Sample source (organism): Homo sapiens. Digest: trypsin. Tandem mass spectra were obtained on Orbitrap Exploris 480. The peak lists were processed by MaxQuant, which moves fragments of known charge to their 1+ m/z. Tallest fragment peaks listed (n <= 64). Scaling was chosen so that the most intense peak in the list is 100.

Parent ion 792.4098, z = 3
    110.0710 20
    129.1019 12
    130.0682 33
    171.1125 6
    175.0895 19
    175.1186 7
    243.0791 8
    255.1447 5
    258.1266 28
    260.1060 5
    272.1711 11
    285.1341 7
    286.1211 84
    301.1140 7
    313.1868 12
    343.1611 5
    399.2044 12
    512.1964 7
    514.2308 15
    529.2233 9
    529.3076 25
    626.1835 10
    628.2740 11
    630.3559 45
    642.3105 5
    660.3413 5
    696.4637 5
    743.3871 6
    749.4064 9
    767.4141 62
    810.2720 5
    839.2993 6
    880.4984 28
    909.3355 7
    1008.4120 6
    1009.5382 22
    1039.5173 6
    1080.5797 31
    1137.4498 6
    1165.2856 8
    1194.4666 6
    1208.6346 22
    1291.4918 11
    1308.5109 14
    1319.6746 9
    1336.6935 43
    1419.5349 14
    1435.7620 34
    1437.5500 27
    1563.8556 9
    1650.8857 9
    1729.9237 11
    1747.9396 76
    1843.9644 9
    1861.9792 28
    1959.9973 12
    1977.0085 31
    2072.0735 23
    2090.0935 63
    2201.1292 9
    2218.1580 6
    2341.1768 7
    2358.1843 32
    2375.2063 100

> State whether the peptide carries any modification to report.
Yes, it is modified: an acetaldehyde adduct on the N-terminus.

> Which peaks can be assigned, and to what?
- 110.07: imm. H
- 130.07: a1
- 175.12: y1
- 255.14: y2-NH3
- 258.13: a2
- 272.17: y2
- 286.12: b2
- 313.19: int. PSK
- 343.16: int. LDN
- 399.20: b3
- 514.23: b4
- 529.31: y5
- 628.27: b5
- 630.36: y6
- 660.34: y12-NH3++
- 749.41: y7-H2O
- 767.41: y7
- 880.50: y8
- 1009.54: y9
- 1039.52: b9
- 1080.58: y10
- 1208.63: y11
- 1319.67: y12-NH3
- 1336.69: y12
- 1435.76: y13
- 1563.86: y14
- 1650.89: y15
- 1729.92: y16-H2O
- 1747.94: y16
- 1843.96: y17-H2O
- 1861.98: y17
- 1960.00: y18-NH3
- 1977.01: y18
- 2072.07: y19-H2O
- 2090.09: y19
- 2218.16: y20
- 2375.21: p

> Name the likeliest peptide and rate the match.
- [Delta:H(2)C(2)]-MQLDNPSKVQQAELHTGSLPR	strong, 90%

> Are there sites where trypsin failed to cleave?
The enzyme failed to cut after K8, giving a count of 1.